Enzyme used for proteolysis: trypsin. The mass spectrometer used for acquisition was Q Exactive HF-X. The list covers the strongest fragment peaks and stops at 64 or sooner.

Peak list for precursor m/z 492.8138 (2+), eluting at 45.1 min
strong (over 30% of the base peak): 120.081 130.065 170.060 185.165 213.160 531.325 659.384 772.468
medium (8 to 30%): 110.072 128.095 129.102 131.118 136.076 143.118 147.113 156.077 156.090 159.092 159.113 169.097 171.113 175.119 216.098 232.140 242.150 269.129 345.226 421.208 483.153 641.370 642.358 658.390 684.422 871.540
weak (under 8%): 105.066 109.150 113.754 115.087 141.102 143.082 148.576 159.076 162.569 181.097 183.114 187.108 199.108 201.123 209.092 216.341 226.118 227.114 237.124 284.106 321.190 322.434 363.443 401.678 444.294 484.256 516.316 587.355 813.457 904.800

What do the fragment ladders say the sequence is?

The precursor ion (m/z 492.8138, charge 2+) has a neutral mass of 983.613 Da.

y ions read from the C-terminal end; the starting point is water plus a proton (19.018):
y1 175.119: +156.101 = R
y2 232.140: +57.021 = G
y3 345.226: +113.086 = L/I
y4 444.294: +99.068 = V
y5 531.325: +87.031 = S
y6 659.384: +128.059 = Q
y7 772.468: +113.084 = L/I
y8 871.540: +99.072 = V
Intact peptide (MH+) less the final y ion: 113.08 = L/I

The matched sequence, LVIQSVLGR, has a theoretical mass of 983.613 Da. Note that the steps do not separate L from I.

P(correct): 99%
Ions assigned: 175.119: y1+ +R; 232.140: y2+ +G; 345.226: y3+ +L; 444.294: y4+ +V; 531.325: y5+ +S; 659.384: y6+ +Q; 772.468: y7+ +I; 871.540: y8+ +V; 213.160: b2+ +LV; 641.370: y6-H2O+; 642.358: y6-NH3+; 321.190: y6-H2O++; 185.165: a2+; 143.118: int(LG-CO); 159.113: int(SV-CO); 169.097: int(SV-H2O); 171.113: int(LG); 187.108: int(SV); 216.098: int(QS); 242.150: int(IQ)